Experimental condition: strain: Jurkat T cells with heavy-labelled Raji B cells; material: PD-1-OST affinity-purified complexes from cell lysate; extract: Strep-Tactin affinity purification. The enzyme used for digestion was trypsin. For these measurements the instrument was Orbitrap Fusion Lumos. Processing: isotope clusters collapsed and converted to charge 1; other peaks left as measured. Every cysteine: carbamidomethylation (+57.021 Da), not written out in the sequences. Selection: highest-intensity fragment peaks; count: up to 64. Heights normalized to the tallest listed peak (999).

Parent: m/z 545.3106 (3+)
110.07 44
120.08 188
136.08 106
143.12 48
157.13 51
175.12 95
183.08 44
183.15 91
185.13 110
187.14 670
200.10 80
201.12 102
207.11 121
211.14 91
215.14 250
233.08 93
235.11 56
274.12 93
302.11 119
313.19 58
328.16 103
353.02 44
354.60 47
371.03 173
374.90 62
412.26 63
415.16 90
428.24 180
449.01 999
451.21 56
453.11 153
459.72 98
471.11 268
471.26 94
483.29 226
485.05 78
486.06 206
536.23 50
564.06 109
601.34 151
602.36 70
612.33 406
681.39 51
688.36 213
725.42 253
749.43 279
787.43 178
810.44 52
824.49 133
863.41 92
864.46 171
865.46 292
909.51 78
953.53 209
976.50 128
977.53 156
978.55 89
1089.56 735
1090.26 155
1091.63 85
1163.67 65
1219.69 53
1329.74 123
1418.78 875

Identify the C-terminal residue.
It is arginine (R).

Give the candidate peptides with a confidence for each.
1. LAGTQPLEVLEAVQR[Label:13C(6)15N(4)] (confidence 99%)

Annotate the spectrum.
157.13 -> a2; 185.13 -> b2; 313.19 -> y2; 412.26 -> y3; 471.26 -> b5; 483.29 -> y4; 612.33 -> y5; 681.39 -> b7; 725.42 -> y6; 810.44 -> b8; 824.49 -> y7; 909.51 -> b9; 953.53 -> y8; 1163.67 -> y10

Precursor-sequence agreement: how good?
Error +1.5 ppm vs. calculated m/z 545.3098.

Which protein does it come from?
Ubiquitin-like modifier-activating enzyme 1 (UBA1, P22314), residues 679 to 693.

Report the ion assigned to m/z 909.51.
m/z 909.51 is due to b9, that is, the first 9 residues (LAGTQPLEV), charge 1+.

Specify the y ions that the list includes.
y2, y3, y4, y5, y6, y7, y8 and y10.